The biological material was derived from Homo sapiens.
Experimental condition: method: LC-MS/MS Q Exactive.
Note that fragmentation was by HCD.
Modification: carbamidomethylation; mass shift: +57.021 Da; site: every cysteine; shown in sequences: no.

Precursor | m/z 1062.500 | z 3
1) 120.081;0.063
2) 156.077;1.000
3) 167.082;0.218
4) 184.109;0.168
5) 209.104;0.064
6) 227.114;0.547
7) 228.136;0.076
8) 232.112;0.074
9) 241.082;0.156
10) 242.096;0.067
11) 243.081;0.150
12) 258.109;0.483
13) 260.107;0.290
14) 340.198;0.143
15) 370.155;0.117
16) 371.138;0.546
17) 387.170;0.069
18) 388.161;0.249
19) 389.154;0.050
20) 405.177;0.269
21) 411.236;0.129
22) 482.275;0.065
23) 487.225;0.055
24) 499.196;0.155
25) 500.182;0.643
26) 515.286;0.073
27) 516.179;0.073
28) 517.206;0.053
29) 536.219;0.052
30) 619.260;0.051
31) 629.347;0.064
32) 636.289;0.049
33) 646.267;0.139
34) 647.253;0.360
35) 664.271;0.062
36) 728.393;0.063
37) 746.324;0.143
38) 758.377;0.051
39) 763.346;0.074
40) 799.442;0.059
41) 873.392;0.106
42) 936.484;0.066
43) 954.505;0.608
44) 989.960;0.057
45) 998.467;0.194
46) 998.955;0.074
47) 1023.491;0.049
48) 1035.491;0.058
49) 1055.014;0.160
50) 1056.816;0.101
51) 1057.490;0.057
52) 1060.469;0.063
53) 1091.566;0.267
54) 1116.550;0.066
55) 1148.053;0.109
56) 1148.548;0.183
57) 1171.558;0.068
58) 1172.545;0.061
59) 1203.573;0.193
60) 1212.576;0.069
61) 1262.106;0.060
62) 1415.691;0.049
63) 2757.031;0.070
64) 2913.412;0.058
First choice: QMQEFVQWLNSEEAM(ox)NLHPVEFAALAH
Estimated confidence: very strong
Could also be: none in contention
Formula: C142H209N37O43S2
Intensity explained: 83%
Species: Homo sapiens
Observed mass: 3184.478 Da
Residues whose order the peaks leave open: Q1-M2, N10-L17, P19-V20
Fragment assignments:
y1 156.077
b4-NH3 500.182
y9 954.505
y2 227.114
b3-NH3 371.138
int(QE) 258.109
b5-NH3 647.253
b2 260.107
int(QEF) 405.177
y10 1091.566
b3 388.161
y18++ 998.467
y21-NH3++ 1203.573
y20++ M+1 1148.548
y19++ 1055.014
b4-H2O 499.196
b2-NH3 243.081
b6-NH3 746.324
y3 340.198
b5-H2O 646.267
y4 411.236
b3-H2O 370.155
y20++ 1148.053
b7-H2O 873.392
prec-NH3+++ 1056.816
int(VQ) 228.136
b6 763.346
a2 232.112
int(QEF-H2O) 387.170
b2-H2O 242.096
y9-H2O 936.484
y5 482.275
y6 629.347
y2-H2O 209.104
imm(F) 120.081
b8-NH3 1060.469
b5 664.271
b9-H2O 1172.545
y18-NH3++ 989.960
b4 517.206
int(MQEF) 536.219
y7 758.377